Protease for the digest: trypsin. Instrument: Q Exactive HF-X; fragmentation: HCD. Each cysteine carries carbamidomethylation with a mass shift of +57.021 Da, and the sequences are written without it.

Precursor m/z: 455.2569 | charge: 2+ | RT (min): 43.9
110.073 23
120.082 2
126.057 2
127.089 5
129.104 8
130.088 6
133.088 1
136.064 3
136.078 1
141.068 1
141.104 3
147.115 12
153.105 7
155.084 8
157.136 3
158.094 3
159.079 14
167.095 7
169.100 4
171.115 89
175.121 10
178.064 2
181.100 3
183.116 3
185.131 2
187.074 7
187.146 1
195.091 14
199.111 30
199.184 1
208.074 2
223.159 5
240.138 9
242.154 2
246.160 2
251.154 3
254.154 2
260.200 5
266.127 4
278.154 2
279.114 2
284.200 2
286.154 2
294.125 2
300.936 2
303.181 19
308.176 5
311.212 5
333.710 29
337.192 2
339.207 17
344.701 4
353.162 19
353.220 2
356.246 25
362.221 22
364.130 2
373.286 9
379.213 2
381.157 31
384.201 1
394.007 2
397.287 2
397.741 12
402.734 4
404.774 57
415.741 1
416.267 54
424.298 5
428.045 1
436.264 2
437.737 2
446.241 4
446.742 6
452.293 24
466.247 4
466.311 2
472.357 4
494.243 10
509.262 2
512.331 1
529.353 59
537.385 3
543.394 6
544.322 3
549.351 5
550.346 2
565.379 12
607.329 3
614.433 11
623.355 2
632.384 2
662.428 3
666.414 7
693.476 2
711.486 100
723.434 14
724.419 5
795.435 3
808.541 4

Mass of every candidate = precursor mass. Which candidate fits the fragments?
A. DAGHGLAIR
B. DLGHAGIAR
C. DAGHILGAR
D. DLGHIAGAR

Which one? C, DAGHILGAR. A count of matched b and y ions gives 9 for A, 5 for B, 14 for C and 5 for D.

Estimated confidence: 99%
Labelled peaks: 175.121 is y1; 246.160 is y2; 303.181 is y3; 416.267 is y4; 529.353 is y5; 666.414 is y6; 333.710 is y6++; 723.434 is y7; 362.221 is y7++; 397.741 is y8++; 187.074 is b2; 381.157 is b4; 494.243 is b5; 607.329 is b6; 158.094 is y1-NH3; 286.154 is y3-NH3; 512.331 is y5-NH3; 159.079 is a2; 353.162 is a4; 466.247 is a5; 446.742 is parent-NH3++; 242.154 is internal LGA; 266.127 is internal AGH; 284.200 is internal ILG; 308.176 is internal GHI; 379.213 is internal AGHI; 110.073 is imm. H